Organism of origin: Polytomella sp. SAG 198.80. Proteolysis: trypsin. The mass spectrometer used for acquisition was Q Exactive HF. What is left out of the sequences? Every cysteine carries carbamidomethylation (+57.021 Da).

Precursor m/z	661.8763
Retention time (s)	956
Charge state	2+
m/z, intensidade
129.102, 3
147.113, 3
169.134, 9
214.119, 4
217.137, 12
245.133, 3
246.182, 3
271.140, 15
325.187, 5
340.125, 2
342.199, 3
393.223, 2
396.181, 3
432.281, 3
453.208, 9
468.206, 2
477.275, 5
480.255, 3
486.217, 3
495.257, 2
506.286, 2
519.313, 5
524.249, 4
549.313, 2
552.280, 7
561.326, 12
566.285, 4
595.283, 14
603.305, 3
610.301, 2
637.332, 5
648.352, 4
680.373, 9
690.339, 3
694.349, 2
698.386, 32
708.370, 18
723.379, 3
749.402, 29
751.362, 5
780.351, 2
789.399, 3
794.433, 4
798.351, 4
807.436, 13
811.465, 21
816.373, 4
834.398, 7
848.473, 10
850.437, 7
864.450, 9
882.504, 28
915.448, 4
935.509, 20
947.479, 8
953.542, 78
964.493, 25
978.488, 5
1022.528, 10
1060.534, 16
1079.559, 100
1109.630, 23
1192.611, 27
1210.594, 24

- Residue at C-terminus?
  That is lysine (K).

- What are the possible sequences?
  VNGVAAIHSDIVK
Chance of being right: 0.99

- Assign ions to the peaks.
  953.54 is y9, 698.39 is y6, 882.50 is y8, 964.49 is b10, 1109.63 is y11, 811.47 is y7, 1060.53 is b11-17, 271.14 is b3, 561.33 is y5, 453.21 is int(IHSD), 680.37 is y6-18, 477.28 is y9^2, 214.12 is b2, 129.10 is y1-18, 246.18 is y2, 147.11 is y1, 340.13 is int(HSD), 393.22 is int(AAIH), 495.26 is b6-17

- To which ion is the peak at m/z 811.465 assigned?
  m/z 811.465 represents y7, namely the last 7 residues (IHSDIVK), charge 1+.

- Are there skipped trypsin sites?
  Zero missed sites.